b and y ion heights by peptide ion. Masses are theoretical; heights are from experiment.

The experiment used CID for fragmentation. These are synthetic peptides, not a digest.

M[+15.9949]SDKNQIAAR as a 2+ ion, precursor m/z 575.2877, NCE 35
175.119; 55 <y1>
235.075; 28 <b2>
317.193; 139 <y3>
350.102; 83 <b3>
400.741; 111 <y7^2>
430.277; 111 <y4>
452.713; 28 <b8^2>
458.254; 166 <y8^2>
478.197; 139 <b4>
488.232; 28 <b9^2>
501.770; 83 <y9^2>
558.336; 999 <y5>
592.240; 139 <b5>
672.379; 472 <y6>
720.298; 28 <b6>
800.474; 139 <y7>
833.382; 55 <b7>
904.419; 55 <b8>
975.456; 28 <b9>

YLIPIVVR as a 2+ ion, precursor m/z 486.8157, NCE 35
277.155; 519 <b2>
292.200; 50 <y5^2>
348.742; 150 <y6^2>
373.256; 20 <y3>
390.239; 360 <b3>
583.393; 999 <y5>
696.477; 280 <y6>

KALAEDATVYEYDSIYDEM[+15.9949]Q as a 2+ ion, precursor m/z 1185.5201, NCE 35
384.261; 10 <b4>
423.154; 30 <y3>
513.303; 50 <b5>
538.181; 100 <y4>
628.330; 70 <b6>
699.367; 100 <b7>
701.245; 410 <y5>
800.415; 160 <b8>
814.329; 80 <y6>
899.483; 999 <b9>
901.361; 230 <y7>
974.447; 20 <b17^2>
1016.388; 140 <y8>
1038.968; 20 <b18^2>
1062.547; 470 <b10>
1112.486; 80 <b19^2>
1191.589; 40 <b11>
1308.494; 240 <y10>
1354.652; 240 <b12>
1469.679; 220 <b13>
1471.557; 749 <y11>
1556.712; 80 <b14>
1570.625; 80 <y12>
1669.796; 420 <b15>
1671.673; 150 <y13>
1742.710; 20 <y14>
1832.859; 160 <b16>
1857.737; 10 <y15>
1947.886; 50 <b17>
1986.780; 10 <y16>

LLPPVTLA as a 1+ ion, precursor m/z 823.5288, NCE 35
520.349; 20 <b5>
597.361; 999 <y6>
621.397; 50 <b6>
710.445; 10 <y7>
734.481; 180 <b7>

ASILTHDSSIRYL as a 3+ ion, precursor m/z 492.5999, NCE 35
159.076; 64 <b2>
226.137; 21 <y3^2>
272.160; 64 <b3>
282.679; 21 <y4^2>
295.165; 21 <y2>
326.195; 32 <y5^2>
369.693; 32 <b7^2>
385.245; 85 <b4>
413.209; 85 <b8^2>
427.224; 32 <y7^2>
451.266; 85 <y3>
456.725; 85 <b9^2>
495.754; 21 <y8^2>
513.267; 32 <b10^2>
546.278; 446 <y9^2>
564.350; 96 <y4>
591.317; 42 <b11^2>
602.820; 999 <y10^2>
623.351; 64 <b6>
651.382; 106 <y5>
659.362; 946 <y11^2>
672.849; 53 <b12^2>
702.878; 287 <y12^2>
738.378; 32 <b7>
825.410; 11 <b8>
853.441; 32 <y7>